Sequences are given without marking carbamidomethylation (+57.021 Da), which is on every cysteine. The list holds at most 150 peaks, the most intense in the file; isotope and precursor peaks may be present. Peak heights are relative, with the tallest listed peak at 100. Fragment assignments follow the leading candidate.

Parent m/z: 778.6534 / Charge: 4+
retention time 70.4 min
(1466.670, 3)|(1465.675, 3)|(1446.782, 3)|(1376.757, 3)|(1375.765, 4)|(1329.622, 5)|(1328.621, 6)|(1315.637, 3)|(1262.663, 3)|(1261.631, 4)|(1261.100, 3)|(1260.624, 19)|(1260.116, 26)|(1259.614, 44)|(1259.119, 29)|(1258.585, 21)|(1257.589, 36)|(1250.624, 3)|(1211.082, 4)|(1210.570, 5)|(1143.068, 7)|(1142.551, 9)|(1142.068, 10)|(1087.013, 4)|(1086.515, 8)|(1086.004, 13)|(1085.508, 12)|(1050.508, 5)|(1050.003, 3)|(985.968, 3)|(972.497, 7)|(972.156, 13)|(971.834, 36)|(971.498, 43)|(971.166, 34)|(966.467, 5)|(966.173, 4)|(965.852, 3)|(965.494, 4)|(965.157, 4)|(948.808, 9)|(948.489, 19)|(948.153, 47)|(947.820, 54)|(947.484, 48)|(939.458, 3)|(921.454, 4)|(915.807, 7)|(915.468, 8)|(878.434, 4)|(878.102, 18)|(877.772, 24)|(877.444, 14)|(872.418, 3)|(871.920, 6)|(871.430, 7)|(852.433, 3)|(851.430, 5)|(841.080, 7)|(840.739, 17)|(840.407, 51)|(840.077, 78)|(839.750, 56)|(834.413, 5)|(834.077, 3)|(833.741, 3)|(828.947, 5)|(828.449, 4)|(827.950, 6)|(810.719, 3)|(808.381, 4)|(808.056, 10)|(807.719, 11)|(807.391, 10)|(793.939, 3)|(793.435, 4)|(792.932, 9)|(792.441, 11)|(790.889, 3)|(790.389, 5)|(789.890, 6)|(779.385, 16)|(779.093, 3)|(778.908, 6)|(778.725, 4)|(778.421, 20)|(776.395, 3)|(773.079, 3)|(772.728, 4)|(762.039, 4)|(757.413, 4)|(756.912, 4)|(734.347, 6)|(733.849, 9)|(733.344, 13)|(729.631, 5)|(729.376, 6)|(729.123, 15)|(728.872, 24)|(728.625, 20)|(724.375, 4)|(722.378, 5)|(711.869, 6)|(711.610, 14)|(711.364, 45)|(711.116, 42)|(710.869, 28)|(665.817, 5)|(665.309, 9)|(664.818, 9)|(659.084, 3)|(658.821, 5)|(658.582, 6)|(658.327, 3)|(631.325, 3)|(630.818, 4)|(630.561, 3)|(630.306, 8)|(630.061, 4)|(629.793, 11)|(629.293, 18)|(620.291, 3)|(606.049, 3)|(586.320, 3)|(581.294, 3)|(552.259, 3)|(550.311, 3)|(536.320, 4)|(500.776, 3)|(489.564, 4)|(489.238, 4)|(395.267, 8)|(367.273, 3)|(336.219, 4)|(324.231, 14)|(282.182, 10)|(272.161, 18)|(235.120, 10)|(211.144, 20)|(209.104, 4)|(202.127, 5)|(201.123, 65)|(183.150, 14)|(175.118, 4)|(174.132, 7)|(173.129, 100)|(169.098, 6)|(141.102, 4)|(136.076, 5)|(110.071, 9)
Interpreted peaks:
175.118  y1 +R
536.320  y4 +TLF
722.378  y6 +GE
851.430  y7 +E
966.467  y8 +D
552.259  y9++ +H
1257.589  y11 +PG
629.293  y11++
1328.621  y12 +A
664.818  y12++
1465.675  y13 +H
733.344  y13++
489.238  y13+++
789.890  y14++ +L
871.430  y15++ +Y
1050.003  y18++ +EEV
1085.508  y19++ +A
1142.068  y20++ +L
1210.570  y21++ +H
807.391  y21+++
1259.119  y22++ +P
839.750  y22+++
1315.637  y23++ +L
877.444  y23+++
947.484  y25+++ +PI
710.869  y25++++
971.166  y26+++ +A
728.625  y26++++
201.123  b2 +SI
272.161  b3 +A
620.291  y11-H2O++
1250.624  y22-NH3++
173.129  a2
141.102  int. AP-CO
169.098  int. AP
183.150  int. PI-CO
209.104  int. HA
211.144  int. PI
235.120  int. PH
282.182  int. IAP
324.231  int. PIL
395.267  int. IAPI
110.071  imm(H)
136.076  imm(Y)
174.132  a2 13C
202.127  b2 13C
629.793  y11++ 13C
711.116  y25++++ 13C
711.364  y25++++ 13C2
711.610  y25++++ 13C3
728.872  y26++++ 13C
729.123  y26++++ 13C2
729.376  y26++++ 13C3
733.849  y13++ 13C
734.347  y13++ 13C2
790.389  y14++ 13C
790.889  y14++ 13C2
807.719  y21+++ 13C
808.056  y21+++ 13C2
840.077  y22+++ 13C
840.407  y22+++ 13C2
840.739  y22+++ 13C3
852.433  y7 13C
877.772  y23+++ 13C
878.102  y23+++ 13C2
878.434  y23+++ 13C3
947.820  y25+++ 13C
948.153  y25+++ 13C2
948.489  y25+++ 13C3
971.498  y26+++ 13C
971.834  y26+++ 13C2
1050.508  y18++ 13C
1086.004  y19++ 13C
1086.515  y19++ 13C2
1087.013  y19++ 13C3
1211.082  y21++ 13C
1258.585  y11 13C
1259.614  y22++ 13C
1260.116  y22++ 13C2
1260.624  y22++ 13C3
1329.622  y12 13C
1466.670  y13 13C
Possible peptides:
1) SIAPILPHLAEEVYLHAPGHDEGETLFR	almost certain, 99%
Calculated monoisotopic mass: 3110.5825 Da; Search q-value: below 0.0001; Order not fixed by the main ion series: S1-I2, P4-I5, E11-V13, P18-G19, G23-E24, T25-F27

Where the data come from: The sample is from Scophthalmus maximus. Recorded for this sample: material: liver lipid droplets; time: 48 hours post-injection; treatment: PBS injection (control). Peptides were produced with trypsin as the protease. MS instrument: Q Exactive HF | fragmentation: HCD.